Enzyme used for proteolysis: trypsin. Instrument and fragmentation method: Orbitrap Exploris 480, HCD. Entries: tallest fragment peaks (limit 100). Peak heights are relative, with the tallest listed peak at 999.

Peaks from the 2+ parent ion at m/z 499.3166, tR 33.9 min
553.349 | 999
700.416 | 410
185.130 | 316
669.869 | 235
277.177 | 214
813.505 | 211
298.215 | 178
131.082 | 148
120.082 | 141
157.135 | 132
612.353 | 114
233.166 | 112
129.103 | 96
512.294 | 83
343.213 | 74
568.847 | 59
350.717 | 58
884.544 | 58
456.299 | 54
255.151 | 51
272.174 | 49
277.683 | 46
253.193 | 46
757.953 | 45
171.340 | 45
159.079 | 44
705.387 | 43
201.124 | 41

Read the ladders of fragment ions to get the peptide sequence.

The precursor sits at m/z 499.3166 with charge 2+, so the neutral mass is 996.619 Da.

y ladder, read from the C-terminal end, beginning with water plus a proton (19.018):
y2 272.174: +253.156 = a mass that would fit P + R
y3 343.213: +71.039 = A
y4 456.299: +113.086 = L/I
y5 553.349: +97.050 = P
y6 700.416: +147.067 = F
y7 813.505: +113.089 = L/I
y8 884.544: +71.039 = A
Step from the last y ion to MH+: 113.08 = L/I

b-ion ladder, read starting at the N-terminus, from a single proton (1.007):
b2 185.130: +184.123 = a mass that would fit A + L/I
b3 298.215: +113.085 = L/I

The steps fix LALFPLA[253.156], where a mass stands for residues that they leave open. I and L are not distinguished.

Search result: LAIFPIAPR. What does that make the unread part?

Gap 253.156 -> PR (253.154)
Calculated mass 996.612 Da; observed 996.619 Da.

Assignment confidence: very high, 99%
Identified fragments: 272.174 (y2); 343.213 (y3); 456.299 (y4); 553.349 (y5); 277.177 (y5^2); 700.416 (y6); 350.717 (y6^2); 813.505 (y7); 884.544 (y8); 185.130 (b2); 298.215 (b3); 255.151 (y2-NH3); 157.135 (a2); 120.082 (immonium F)